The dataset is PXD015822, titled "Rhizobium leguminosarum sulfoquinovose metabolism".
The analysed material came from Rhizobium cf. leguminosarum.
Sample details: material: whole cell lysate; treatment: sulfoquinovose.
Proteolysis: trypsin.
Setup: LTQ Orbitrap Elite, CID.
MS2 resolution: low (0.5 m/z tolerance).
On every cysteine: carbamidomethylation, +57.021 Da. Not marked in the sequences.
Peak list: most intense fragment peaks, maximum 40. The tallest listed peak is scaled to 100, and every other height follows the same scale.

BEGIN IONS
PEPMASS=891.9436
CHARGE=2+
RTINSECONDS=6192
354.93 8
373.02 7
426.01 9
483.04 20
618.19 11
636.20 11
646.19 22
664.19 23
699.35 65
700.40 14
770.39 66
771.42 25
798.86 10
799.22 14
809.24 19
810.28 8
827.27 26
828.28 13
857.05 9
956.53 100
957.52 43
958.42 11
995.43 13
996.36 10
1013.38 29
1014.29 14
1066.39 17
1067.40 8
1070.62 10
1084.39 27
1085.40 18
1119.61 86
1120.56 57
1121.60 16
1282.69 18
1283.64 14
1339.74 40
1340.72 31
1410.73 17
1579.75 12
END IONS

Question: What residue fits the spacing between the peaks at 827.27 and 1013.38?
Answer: Gap 186.11: tryptophan (W), residue mass 186.08.

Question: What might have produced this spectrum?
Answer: EGWAGYYWAPTALLGK
Estimated confidence: 99%

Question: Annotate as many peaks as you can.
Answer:
- b3-H2O, 354.93
- b3, 373.02
- b4-H2O, 426.01
- b5-H2O, 483.04
- a6, 636.20
- b6-H2O, 646.19
- b6, 664.19
- y7, 699.35
- y7 13C, 700.40
- y8, 770.39
- y8 13C, 771.42
- y14^2+, 798.86
- b7-H2O, 809.24
- b7-H2O 13C, 810.28
- b7, 827.27
- b7 13C, 828.28
- y9, 956.53
- y9 13C, 957.52
- b8-H2O, 995.43
- b8-H2O 13C, 996.36
- b8, 1013.38
- b8 13C, 1014.29
- b9-H2O, 1066.39
- b9, 1084.39
- b9 13C, 1085.40
- y10, 1119.61
- y10 13C, 1120.56
- y11, 1282.69
- y11 13C, 1283.64
- y12, 1339.74
- y12 13C, 1340.72
- y13, 1410.73
- b14, 1579.75